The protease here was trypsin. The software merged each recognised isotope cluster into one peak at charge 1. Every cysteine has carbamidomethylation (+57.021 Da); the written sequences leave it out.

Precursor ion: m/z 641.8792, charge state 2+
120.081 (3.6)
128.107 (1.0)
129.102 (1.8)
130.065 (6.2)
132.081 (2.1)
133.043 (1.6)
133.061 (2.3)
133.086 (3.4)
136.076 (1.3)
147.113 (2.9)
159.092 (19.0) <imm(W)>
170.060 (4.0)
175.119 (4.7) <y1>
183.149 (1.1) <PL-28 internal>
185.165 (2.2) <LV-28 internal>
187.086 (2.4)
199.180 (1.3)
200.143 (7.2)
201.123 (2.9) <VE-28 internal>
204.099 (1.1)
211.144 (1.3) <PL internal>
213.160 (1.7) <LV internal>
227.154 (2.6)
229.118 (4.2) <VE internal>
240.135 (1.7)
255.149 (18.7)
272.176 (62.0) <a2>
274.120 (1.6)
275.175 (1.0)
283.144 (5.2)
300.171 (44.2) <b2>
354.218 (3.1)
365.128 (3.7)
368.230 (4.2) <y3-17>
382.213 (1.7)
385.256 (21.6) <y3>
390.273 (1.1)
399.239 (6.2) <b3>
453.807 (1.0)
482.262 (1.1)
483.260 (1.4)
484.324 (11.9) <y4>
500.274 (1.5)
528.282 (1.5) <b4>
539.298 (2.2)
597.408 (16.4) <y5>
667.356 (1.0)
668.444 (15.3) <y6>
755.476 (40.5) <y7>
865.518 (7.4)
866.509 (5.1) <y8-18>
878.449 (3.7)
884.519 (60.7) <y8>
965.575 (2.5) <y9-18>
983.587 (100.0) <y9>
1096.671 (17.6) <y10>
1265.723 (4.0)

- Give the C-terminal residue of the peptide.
  Residue: arginine (R).

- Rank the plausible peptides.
  1. WLVESALVPLR: 0.99

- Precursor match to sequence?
  -0.5 ppm, based on a calculated m/z of 641.8795.

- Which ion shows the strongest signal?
  The peak at m/z 983.587 is the ion y9, which here means the last 9 residues (VESALVPLR), charge 1+.

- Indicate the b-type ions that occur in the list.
  b2, b3 and b4.